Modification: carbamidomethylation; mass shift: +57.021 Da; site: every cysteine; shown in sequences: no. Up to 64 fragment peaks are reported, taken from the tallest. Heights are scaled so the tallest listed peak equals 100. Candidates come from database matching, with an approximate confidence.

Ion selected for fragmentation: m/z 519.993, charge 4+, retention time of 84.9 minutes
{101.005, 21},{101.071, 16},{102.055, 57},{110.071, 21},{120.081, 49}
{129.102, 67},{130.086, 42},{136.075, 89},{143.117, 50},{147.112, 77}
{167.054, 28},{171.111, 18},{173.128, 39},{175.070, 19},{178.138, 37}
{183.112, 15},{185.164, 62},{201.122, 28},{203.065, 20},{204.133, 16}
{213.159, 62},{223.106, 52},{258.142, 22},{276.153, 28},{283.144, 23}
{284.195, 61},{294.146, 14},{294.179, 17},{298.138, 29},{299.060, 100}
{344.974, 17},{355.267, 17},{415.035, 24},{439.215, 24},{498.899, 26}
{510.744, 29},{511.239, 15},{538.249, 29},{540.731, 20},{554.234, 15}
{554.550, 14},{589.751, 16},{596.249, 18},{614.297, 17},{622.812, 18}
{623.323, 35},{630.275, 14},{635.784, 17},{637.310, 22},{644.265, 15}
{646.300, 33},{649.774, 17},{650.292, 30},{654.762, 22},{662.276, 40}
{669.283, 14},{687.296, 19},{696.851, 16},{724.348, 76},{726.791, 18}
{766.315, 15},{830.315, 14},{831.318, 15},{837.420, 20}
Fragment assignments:
mz,ion
147.112,y(1)
276.153,y(2)
439.215,y(3)
554.234,y(4)
830.315,y(6)
540.731,y(8) 2+
662.276,y(10) 2+
726.791,y(11) 2+
213.159,b(2)
284.195,b(3)
129.102,y(1)-H2O
130.086,y(1)-NH3
258.142,y(2)-H2O
766.315,y(6)-CH4SO
596.249,y(9)-H2O 2+
630.275,y(10)-CH4SO 2+
185.164,a(2)
101.071,Imm-Q
102.055,Imm-E
110.071,Imm-H
136.075,Imm-Y
831.318,y(6) iso1
What it could be:
  VLAVNQENEHLM[+15.9949]EDYEK (99%)
Mods: oxidation on M12 | Intensity explained: 41% | Protein: Alpha-actinin-4 (ACTN4, O43707) | Residues: 284-300 | Order taken from the database: V1-L2, V4-Q6, N8-E9, H10-L11, M12-E13

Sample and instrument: In terms of species, the sample is from Homo sapiens. Conditions of this sample: material: colorectal tissue, microdissected cells (FFPE); clinical group: adenoma. Digestion of the proteins employed trypsin. Fragmentation mode: HCD.